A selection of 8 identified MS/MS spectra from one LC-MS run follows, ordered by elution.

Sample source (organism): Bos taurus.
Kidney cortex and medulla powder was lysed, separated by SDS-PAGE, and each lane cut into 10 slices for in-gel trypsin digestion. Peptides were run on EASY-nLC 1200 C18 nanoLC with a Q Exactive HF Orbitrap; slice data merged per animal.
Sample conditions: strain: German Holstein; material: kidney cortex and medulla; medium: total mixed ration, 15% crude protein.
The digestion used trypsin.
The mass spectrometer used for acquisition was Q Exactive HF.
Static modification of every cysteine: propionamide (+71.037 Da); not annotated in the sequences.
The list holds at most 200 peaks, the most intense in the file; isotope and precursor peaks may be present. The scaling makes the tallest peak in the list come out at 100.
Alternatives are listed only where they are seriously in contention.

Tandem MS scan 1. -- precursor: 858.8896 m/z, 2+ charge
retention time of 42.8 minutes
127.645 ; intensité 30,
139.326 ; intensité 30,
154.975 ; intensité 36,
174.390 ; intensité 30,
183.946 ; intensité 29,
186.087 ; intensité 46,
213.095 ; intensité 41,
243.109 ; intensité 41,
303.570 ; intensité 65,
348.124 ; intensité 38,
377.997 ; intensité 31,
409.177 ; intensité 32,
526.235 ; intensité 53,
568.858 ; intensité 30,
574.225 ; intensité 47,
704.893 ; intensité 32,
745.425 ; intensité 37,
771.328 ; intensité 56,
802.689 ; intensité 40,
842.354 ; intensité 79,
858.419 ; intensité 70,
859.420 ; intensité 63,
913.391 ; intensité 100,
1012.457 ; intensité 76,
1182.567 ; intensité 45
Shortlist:
- EGGQYGLVAACAAGGQGH, probability 0.90
Modifications: only the fixed ones
Chemical formula: C71H109N23O25S
Explained intensity: 50%
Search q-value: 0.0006
From protein: Trifunctional enzyme subunit beta, mitochondrial (HADHB, O46629)
Location: 449-466
Protein's organism: Bos taurus
Identified fragments: 186.087 [int. GQ]; 213.095 [y2]; 243.109 [int. GGQ]; 526.235 [y6]; 574.225 [b6-H2O]; 771.328 [y8]; 842.354 [y9]; 913.391 [y10]; 1012.457 [y11]; 1182.567 [y13]

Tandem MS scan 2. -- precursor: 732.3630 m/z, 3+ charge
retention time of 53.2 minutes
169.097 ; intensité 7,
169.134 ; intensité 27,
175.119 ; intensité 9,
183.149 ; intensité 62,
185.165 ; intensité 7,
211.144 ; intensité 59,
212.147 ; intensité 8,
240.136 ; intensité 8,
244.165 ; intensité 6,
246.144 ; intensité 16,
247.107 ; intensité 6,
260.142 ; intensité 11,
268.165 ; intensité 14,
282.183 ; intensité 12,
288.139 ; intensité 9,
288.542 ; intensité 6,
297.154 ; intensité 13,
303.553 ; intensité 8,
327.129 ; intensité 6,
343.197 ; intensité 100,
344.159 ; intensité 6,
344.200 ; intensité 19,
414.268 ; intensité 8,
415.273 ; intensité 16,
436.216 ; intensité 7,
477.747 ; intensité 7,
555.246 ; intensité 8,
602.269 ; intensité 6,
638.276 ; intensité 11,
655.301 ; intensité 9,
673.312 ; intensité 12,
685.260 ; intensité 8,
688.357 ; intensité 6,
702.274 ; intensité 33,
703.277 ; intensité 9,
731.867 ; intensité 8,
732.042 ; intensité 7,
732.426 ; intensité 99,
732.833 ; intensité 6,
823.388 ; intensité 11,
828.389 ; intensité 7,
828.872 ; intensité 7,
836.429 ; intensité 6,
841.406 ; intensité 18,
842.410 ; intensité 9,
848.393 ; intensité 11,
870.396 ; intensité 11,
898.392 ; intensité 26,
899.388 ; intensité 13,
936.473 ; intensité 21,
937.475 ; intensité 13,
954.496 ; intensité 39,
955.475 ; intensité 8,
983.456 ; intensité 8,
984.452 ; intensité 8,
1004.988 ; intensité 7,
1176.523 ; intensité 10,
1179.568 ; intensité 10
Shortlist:
- EKESQAPALPAQEEM[Oxidation]PVPLGG isolated at M+1, probability 0.85
Modifications: oxidation on M15
Chemical formula: C94H152N24O34S
Explained intensity: 41%
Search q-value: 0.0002
From protein: Apolipoprotein A-IV (APOA4, Q32PJ2)
Location: 360-380
Protein's organism: Bos taurus
Identified fragments: 240.136 [b2-H2O]; 246.144 [y3]; 268.165 [int. PLG]; 282.183 [int. PAL]; 297.154 [int. QAP]; 343.197 [y4]; 344.200 [y4 isotope]; 477.747 [b9 2+]; 602.269 [b5]; 655.301 [b6-H2O]; 673.312 [b6]; 702.274 [int. PAQEEM[Oxidation]]; 703.277 [int. PAQEEM[Oxidation] isotope]; 823.388 [b8-H2O]; 828.389 [b15 2+]; 841.406 [b8]; 842.410 [b8 isotope]; 936.473 [b9-H2O]; 937.475 [b9-H2O isotope]; 954.496 [b9]

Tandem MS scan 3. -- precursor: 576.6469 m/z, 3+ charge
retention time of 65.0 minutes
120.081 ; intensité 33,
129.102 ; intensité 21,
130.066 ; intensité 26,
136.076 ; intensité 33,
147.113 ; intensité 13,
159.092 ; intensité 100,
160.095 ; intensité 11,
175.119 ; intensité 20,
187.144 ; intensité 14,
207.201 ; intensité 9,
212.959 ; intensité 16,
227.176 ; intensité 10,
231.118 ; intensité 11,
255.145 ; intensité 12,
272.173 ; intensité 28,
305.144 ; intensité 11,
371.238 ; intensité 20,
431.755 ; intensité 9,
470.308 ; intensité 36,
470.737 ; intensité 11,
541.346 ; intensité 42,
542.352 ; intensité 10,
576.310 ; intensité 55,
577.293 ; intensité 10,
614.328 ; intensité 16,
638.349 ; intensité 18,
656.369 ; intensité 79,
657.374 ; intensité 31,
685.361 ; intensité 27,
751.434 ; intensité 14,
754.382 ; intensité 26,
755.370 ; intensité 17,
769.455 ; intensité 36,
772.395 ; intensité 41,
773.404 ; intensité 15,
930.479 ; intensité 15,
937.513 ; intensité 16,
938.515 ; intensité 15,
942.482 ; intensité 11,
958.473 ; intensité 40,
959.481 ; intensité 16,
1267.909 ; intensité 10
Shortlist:
- RLESQASWLDAVVPR isolated at M+1, probability 0.99
Modifications: none
Chemical formula: C76H123N23O23
Explained intensity: 70%
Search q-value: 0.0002
From protein: RNA-directed DNA polymerase (EXOC3L2, A0AAA9RVT1)
Location: 665-679
Protein's organism: Bos taurus
Identified fragments: 159.092 [imm(W)]; 160.095 [imm(W) isotope]; 175.119 [y1]; 255.145 [y2-NH3]; 272.173 [y2]; 371.238 [y3]; 470.308 [y4]; 470.737 [b8-H2O 2+]; 541.346 [y5]; 542.352 [y5 isotope]; 576.310 [parent 3+]; 614.328 [b5]; 656.369 [y6]; 657.374 [y6 isotope]; 685.361 [b6]; 754.382 [b7-H2O]; 755.370 [b7-NH3]; 769.455 [y7]; 772.395 [b7]; 773.404 [b7 isotope]; 930.479 [a8]; 958.473 [b8]; 959.481 [b8 isotope]

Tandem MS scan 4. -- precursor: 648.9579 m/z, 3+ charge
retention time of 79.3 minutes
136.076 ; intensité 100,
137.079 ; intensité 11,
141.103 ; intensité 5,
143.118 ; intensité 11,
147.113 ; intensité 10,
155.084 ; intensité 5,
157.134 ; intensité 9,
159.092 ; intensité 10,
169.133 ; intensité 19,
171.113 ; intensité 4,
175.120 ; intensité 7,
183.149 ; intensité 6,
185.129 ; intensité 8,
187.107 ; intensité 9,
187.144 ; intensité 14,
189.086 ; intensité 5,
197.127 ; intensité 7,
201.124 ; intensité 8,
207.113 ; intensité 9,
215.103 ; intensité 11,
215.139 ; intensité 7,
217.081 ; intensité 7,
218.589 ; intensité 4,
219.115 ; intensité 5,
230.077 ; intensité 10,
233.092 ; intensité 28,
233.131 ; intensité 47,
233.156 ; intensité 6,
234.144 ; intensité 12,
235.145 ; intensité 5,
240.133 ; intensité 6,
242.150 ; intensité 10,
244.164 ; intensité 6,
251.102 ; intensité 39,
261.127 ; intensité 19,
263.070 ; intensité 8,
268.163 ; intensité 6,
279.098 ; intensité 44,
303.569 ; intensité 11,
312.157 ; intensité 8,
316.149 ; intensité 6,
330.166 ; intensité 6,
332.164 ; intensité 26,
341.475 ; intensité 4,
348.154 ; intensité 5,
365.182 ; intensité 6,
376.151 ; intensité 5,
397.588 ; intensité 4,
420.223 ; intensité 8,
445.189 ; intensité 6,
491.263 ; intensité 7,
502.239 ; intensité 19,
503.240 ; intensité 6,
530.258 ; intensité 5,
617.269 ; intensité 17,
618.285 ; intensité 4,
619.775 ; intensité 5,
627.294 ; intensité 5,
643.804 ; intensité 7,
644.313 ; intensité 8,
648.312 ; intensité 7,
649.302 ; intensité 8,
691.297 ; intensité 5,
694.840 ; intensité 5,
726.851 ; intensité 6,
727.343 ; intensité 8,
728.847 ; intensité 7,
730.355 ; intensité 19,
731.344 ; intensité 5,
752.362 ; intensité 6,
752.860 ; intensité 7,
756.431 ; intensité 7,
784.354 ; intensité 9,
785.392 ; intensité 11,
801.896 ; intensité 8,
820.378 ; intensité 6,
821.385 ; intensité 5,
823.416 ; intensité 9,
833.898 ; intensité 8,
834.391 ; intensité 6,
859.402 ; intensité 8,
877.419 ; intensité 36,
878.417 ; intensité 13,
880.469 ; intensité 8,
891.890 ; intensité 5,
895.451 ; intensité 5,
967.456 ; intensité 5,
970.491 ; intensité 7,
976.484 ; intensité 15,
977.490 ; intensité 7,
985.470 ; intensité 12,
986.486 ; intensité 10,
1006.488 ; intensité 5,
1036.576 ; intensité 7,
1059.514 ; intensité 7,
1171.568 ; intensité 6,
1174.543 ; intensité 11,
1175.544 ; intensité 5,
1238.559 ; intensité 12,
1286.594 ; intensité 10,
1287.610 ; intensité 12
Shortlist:
- YDVDTLDM[Oxidation]VFLDHW[Dioxidation]K, probability 0.90
Modifications: oxidation on M8 and dioxidation on W14
Chemical formula: C88H125N19O29S
Explained intensity: 42%
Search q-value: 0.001
From protein: Catechol O-methyltransferase (COMT, A7MBI7)
Location: 181-195
Protein's organism: Bos taurus
Identified fragments: 136.076 [imm(Y)]; 137.079 [imm(Y) isotope]; 147.113 [y1]; 159.092 [imm(W)]; 251.102 [a2]; 279.098 [b2]; 312.157 [int. DTL-H2O]; 316.149 [int. VDT]; 330.166 [int. DTL]; 348.154 [y2-NH3]; 365.182 [y2]; 502.239 [y3]; 503.240 [y3 isotope]; 617.269 [y4]; 619.775 [y9 2+]; 726.851 [y11 2+]; 730.355 [y5]; 752.362 [y12-CH4SO 2+]; 752.860 [y12-CH4SO 2+ isotope]; 784.354 [y12 2+]; 801.896 [y13-CH4SO 2+]; 833.898 [y13 2+]; 859.402 [y6-H2O]; 877.419 [y6]; 878.417 [y6 isotope]; 976.484 [y7]; 977.490 [y7 isotope]; 1238.559 [y9]

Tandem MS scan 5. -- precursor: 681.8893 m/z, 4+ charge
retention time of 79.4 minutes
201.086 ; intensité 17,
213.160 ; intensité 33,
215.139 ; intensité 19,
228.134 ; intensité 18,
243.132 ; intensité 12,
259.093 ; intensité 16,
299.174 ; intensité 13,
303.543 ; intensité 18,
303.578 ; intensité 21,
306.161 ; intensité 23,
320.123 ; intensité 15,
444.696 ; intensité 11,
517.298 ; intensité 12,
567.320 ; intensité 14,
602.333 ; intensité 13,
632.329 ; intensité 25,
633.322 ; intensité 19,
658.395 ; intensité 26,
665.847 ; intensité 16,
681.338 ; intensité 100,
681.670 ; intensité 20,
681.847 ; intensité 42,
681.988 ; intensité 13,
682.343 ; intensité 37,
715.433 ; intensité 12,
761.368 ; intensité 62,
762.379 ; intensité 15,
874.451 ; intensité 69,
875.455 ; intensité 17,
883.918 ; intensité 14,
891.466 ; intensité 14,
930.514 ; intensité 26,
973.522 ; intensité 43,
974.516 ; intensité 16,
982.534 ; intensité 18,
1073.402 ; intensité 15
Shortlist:
- LVGQIFLGGSIVKGGPVQVLEDQELK isolated at M+1, probability 0.90
Modifications: none
Chemical formula: C124H207N31O37
Explained intensity: 40%
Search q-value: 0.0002
From protein: Methanethiol oxidase (SELENBP1, Q2KJ32)
Location: 345-370
Protein's organism: Bos taurus
Identified fragments: 213.160 [b2]; 215.139 [int. LE-CO]; 228.134 [int. VQ]; 243.132 [int. LE]; 299.174 [int. GQI]; 517.298 [y4]; 632.329 [y5]; 658.395 [b6]; 761.368 [y6]; 874.451 [y7]; 875.455 [y7 isotope]; 973.522 [y8]

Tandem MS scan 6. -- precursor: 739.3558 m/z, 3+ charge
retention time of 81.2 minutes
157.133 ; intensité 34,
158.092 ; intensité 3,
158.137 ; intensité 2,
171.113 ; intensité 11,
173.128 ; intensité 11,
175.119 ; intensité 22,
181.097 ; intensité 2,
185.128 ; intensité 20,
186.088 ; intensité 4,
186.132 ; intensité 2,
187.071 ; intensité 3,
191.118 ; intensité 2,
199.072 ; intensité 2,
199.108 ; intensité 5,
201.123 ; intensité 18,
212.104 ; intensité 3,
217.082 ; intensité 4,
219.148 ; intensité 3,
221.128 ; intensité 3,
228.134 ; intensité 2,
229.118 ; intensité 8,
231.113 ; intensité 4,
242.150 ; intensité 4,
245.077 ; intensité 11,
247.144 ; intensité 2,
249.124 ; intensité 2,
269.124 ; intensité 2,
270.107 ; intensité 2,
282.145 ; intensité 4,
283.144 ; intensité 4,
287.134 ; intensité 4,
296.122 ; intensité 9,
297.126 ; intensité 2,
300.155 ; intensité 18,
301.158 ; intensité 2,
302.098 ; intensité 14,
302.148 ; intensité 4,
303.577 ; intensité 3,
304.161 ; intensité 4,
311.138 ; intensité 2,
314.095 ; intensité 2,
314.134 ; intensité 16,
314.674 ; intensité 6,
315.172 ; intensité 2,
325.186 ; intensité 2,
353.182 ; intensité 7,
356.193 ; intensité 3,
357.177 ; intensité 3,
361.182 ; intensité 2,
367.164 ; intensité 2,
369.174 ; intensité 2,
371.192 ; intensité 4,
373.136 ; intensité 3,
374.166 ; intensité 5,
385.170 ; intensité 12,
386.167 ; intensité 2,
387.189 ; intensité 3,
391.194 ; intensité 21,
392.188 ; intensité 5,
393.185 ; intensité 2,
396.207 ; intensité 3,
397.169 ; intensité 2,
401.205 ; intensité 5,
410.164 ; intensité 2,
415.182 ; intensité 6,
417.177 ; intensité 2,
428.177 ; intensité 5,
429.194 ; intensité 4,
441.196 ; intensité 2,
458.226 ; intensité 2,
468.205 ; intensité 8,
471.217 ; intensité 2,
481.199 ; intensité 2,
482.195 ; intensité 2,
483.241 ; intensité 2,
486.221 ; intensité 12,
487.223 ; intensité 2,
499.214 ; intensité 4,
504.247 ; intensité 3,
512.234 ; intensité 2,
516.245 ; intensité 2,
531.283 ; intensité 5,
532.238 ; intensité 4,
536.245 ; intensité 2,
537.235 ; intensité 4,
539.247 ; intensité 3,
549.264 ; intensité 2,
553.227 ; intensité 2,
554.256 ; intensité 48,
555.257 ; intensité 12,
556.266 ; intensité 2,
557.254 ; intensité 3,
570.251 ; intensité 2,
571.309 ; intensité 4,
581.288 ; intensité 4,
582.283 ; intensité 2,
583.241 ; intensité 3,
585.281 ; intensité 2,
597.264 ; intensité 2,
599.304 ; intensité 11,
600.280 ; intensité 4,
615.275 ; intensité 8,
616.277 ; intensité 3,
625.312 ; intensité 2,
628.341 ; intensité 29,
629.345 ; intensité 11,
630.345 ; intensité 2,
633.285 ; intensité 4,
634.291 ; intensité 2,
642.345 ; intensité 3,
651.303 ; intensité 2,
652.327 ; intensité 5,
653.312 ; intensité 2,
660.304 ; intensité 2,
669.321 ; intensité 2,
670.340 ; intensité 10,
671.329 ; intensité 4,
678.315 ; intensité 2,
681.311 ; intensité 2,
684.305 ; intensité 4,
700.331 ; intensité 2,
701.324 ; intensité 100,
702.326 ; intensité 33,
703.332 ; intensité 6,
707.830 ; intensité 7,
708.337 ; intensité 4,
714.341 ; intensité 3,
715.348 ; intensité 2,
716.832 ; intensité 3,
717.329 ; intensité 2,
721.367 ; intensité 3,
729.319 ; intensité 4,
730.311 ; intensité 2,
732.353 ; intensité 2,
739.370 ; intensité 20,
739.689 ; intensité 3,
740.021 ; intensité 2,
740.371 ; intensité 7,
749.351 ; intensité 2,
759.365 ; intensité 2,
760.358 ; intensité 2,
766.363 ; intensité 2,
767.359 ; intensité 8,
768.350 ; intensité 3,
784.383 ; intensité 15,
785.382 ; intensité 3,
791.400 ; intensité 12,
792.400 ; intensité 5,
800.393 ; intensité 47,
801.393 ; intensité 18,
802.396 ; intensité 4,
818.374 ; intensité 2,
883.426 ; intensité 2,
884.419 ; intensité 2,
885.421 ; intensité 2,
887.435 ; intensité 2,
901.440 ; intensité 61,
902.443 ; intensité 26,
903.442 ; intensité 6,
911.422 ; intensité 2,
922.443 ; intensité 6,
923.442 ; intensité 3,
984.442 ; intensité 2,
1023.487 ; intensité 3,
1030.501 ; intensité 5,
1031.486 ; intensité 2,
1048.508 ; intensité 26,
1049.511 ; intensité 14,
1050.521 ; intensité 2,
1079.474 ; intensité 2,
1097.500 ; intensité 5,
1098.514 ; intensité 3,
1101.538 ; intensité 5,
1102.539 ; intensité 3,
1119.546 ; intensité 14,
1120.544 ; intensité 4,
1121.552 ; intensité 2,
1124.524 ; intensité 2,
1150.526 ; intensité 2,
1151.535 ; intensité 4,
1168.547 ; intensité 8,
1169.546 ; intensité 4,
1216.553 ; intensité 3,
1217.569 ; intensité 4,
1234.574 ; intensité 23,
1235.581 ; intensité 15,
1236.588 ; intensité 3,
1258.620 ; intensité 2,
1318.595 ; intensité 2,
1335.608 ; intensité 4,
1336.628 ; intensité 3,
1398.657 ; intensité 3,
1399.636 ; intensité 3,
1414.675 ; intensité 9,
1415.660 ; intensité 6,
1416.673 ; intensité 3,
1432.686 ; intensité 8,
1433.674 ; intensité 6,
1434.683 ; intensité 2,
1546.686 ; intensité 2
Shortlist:
- ALDEGLANPTDAFTVFYSER, probability 0.99
Modifications: none
Chemical formula: C99H146N24O34
Explained intensity: 74%
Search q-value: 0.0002
From protein: N-acyl-aliphatic-L-amino acid amidohydrolase (ACY1, F1MR63)
Location: 189-208
Protein's organism: Bos taurus
Identified fragments: 157.133 [a2]; 158.092 [y1-NH3]; 158.137 [a2 isotope]; 171.113 [int. GL]; 173.128 [int. TV-CO]; 175.119 [y1]; 181.097 [int. PT-H2O]; 185.128 [b2]; 186.088 [int. AN]; 186.132 [b2 isotope]; 187.071 [int. EG]; 199.072 [int. TD-H2O]; 199.108 [int. PT]; 201.123 [int. TV]; 212.104 [int. NP]; 217.082 [int. TD]; 219.148 [int. VF-CO]; 221.128 [int. FT-CO]; 229.118 [int. LD]; 231.113 [int. FT-H2O]; 242.150 [int. GLA]; 245.077 [int. DE]; 247.144 [int. VF]; 249.124 [int. FT]; 282.145 [b3-H2O]; 283.144 [int. FY-CO]; 287.134 [y2-NH3]; 296.122 [int. PTD-H2O]; 297.126 [int. PTD-H2O isotope]; 300.155 [b3]; 301.158 [b3 isotope]; 302.098 [int. DEG]; 304.161 [y2]; 311.138 [int. FY]; 314.134 [int. PTD]; 356.193 [int. GLAN]; 371.192 [int. EGLA]; 374.166 [y3-NH3]; 385.170 [int. PTDA]; 391.194 [y3]; 392.188 [y6-NH3 2+]; 401.205 [a4]; 415.182 [int. LDEG]; 428.177 [int. NPTD]; 429.194 [b4]; 458.226 [a5]; 468.205 [b5-H2O]; 486.221 [b5]; 487.223 [b5 isotope]; 516.245 [y8-NH3 2+]; 532.238 [int. PTDAF]; 536.245 [y4-H2O]; 537.235 [y4-NH3]; 554.256 [y4]; 555.257 [y4 isotope]; 571.309 [a6]; 581.288 [b6-H2O]; 599.304 [b6]; 633.285 [int. PTDAFT]; 634.291 [int. PTDAFT isotope]; 642.345 [a7]; 652.327 [b7-H2O]; 670.340 [b7]; 684.305 [y5-NH3]; 701.324 [y5]; 702.326 [y5 isotope]; 703.332 [y5 2nd isotope]; 707.830 [y12-H2O 2+]; 708.337 [y12-H2O 2+ isotope]; 767.359 [b8-NH3]; 784.383 [b8]; 785.382 [b8 isotope]; 800.393 [y6]; 801.393 [y6 isotope]; 802.396 [y6 2nd isotope]; 883.426 [y7-H2O]; 901.440 [y7]; 902.443 [y7 isotope]; 903.442 [y7 2nd isotope]; 1030.501 [y8-H2O]; 1031.486 [y8-NH3]; 1048.508 [y8]; 1049.511 [y8 isotope]; 1050.521 [y8 2nd isotope]; 1097.500 [b11]; 1101.538 [y9-H2O]; 1102.539 [y9-H2O isotope]; 1119.546 [y9]; 1120.544 [y9 isotope]; 1121.552 [y9 2nd isotope]; 1150.526 [b12-H2O]; 1168.547 [b12]; 1169.546 [b12 isotope]; 1216.553 [y10-H2O]; 1234.574 [y10]; 1235.581 [y10 isotope]; 1236.588 [y10 2nd isotope]; 1318.595 [y11-NH3]; 1398.657 [b14-H2O]; 1399.636 [b14-NH3]; 1414.675 [y12-H2O]

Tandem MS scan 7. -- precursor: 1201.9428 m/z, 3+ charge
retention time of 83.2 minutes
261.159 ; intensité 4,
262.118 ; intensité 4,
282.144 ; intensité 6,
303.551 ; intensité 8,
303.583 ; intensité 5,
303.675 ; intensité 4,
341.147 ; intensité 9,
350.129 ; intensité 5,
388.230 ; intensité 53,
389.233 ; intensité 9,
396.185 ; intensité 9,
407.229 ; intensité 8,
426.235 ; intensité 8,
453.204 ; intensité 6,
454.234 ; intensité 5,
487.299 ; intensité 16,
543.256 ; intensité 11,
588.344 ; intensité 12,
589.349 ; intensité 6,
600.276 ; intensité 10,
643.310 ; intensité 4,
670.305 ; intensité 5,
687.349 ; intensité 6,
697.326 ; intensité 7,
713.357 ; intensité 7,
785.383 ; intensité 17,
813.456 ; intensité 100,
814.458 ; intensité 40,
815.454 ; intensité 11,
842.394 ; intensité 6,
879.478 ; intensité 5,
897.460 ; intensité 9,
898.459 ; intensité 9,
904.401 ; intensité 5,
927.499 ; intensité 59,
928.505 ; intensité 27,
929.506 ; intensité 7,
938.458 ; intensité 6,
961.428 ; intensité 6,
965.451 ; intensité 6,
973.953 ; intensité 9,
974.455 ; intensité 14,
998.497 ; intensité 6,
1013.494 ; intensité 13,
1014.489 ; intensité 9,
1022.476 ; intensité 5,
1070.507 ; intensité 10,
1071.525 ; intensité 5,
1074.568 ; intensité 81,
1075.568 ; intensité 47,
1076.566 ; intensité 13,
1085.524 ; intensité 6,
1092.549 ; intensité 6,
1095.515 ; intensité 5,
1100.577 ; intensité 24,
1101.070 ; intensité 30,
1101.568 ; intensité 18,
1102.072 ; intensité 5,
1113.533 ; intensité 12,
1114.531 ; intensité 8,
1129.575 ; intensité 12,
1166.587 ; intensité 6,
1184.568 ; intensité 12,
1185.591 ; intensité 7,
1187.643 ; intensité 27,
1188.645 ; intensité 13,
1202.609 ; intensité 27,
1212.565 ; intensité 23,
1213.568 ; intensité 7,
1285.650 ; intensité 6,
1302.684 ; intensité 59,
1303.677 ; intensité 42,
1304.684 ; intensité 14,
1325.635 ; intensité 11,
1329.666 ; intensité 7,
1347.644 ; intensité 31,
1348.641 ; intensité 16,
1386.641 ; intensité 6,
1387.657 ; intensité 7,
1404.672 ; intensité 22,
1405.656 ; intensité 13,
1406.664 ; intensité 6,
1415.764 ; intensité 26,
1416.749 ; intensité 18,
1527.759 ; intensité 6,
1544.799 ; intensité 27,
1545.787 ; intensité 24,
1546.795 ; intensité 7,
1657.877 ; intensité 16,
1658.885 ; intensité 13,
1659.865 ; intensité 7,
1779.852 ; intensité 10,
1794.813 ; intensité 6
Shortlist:
- LN[Deamidated]SKPQDLTDAYGPPSNFLEIDIFNPQTVGVGR, probability 0.85
- LNSKPQ[Deamidated]DLTDAYGPPSNFLEIDIFNPQTVGVGR, probability 0.10
Same sequence; the site is what is uncertain.
Modifications: deamidation on N2
Chemical formula: C161H247N41O53
Explained intensity: 75%
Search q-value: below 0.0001
From protein: Sorting nexin 12 (SNX12, A0AAA9TKA1)
Location: 12-44
Protein's organism: Bos taurus
Identified fragments (best match): 261.159 [int. FL]; 262.118 [int. NF]; 282.144 [int. PPS]; 341.147 [int. PQD]; 388.230 [y4]; 389.233 [y4 isotope]; 396.185 [int. PPSN]; 407.229 [y8 2+]; 426.235 [b4-H2O]; 487.299 [y5]; 543.256 [int. PPSNF]; 588.344 [y6]; 589.349 [y6 isotope]; 670.305 [int. PQDLTD]; 813.456 [y8]; 814.458 [y8 isotope]; 815.454 [y8 2nd isotope]; 897.460 [b8]; 898.459 [b8 isotope]; 927.499 [y9]; 928.505 [y9 isotope]; 929.506 [y9 2nd isotope]; 965.451 [b18-NH3 2+]; 973.953 [b18 2+]; 974.455 [b18 2+ isotope]; 998.497 [b9]; 1074.568 [y10]; 1075.568 [y10 isotope]; 1076.566 [y10 2nd isotope]; 1095.515 [b10-H2O]; 1100.577 [y20 2+]; 1101.070 [y20 2+ isotope]; 1101.568 [y20 2+ 2nd isotope]; 1102.072 [y20 2+ 3rd isotope]; 1113.533 [b10]; 1114.531 [b10 isotope]; 1166.587 [b11-H2O]; 1184.568 [b11]; 1187.643 [y11]; 1188.645 [y11 isotope]; 1285.650 [y12-NH3]; 1302.684 [y12]; 1303.677 [y12 isotope]; 1304.684 [y12 2nd isotope]; 1347.644 [b12]; 1348.641 [b12 isotope]; 1386.641 [b13-H2O]; 1387.657 [b13-NH3]; 1404.672 [b13]; 1415.764 [y13]; 1527.759 [y14-NH3]; 1544.799 [y14]; 1657.877 [y15]; 1658.885 [y15 isotope]

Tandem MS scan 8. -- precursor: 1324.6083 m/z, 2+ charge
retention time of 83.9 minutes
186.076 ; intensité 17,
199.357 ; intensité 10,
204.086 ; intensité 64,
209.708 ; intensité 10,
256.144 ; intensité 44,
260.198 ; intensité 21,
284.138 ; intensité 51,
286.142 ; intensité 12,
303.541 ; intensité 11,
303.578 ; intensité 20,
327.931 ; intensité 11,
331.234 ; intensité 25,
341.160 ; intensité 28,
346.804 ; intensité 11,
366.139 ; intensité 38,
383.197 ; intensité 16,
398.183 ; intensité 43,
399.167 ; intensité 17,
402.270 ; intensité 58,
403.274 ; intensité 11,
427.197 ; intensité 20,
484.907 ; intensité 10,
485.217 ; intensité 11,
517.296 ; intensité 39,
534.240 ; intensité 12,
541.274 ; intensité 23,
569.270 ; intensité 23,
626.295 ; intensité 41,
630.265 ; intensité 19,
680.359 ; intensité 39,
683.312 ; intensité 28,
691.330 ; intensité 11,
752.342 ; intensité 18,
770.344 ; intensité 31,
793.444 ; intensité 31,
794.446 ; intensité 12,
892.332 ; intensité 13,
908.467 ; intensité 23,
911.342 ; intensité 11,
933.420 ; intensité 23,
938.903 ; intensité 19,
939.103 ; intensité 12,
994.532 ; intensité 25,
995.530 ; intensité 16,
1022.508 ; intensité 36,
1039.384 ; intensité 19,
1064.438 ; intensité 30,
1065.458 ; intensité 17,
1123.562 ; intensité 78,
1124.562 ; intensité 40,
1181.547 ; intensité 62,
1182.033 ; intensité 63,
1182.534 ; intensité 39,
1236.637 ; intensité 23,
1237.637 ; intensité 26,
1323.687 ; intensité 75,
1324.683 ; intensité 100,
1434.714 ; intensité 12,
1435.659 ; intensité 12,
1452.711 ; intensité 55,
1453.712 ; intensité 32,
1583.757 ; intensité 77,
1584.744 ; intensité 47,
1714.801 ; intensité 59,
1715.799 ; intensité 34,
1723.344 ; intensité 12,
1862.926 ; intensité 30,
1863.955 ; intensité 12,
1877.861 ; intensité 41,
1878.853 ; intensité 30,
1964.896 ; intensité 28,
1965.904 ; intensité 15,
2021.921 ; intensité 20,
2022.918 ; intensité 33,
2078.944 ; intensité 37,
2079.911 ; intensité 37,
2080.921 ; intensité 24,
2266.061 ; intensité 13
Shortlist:
- VADPWGGSYMMESLTNDIYDAALK isolated at M+1, probability 0.99
Modifications: none
Chemical formula: C117H175N27O39S2
Explained intensity: 62%
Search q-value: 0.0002
From protein: Methylmalonyl-CoA mutase, mitochondrial (MMUT, Q9GK13)
Location: 421-444
Protein's organism: Bos taurus
Identified fragments: 256.144 [int. PW-CO]; 260.198 [y2]; 284.138 [int. PW]; 286.142 [b3]; 331.234 [y3]; 341.160 [int. PWG]; 383.197 [b4]; 398.183 [int. PWGG]; 399.167 [int. DPW]; 402.270 [y4]; 403.274 [y4 isotope]; 517.296 [y5]; 541.274 [a5]; 569.270 [b5]; 626.295 [b6]; 680.359 [y6]; 683.312 [b7]; 752.342 [b8-H2O]; 770.344 [b8]; 793.444 [y7]; 794.446 [y7 isotope]; 908.467 [y8]; 933.420 [b9]; 1022.508 [y9]; 1064.438 [b10]; 1123.562 [y10]; 1124.562 [y10 isotope]; 1181.547 [y21 2+]; 1236.637 [y11]; 1237.637 [y11 isotope]; 1434.714 [y13-H2O]; 1452.711 [y13]; 1453.712 [y13 isotope]; 1583.757 [y14]; 1714.801 [y15]; 1715.799 [y15 isotope]; 1877.861 [y16]; 1878.853 [y16 isotope]; 1964.896 [y17]; 1965.904 [y17 isotope]; 2021.921 [y18]; 2022.918 [y18 isotope]; 2078.944 [y19]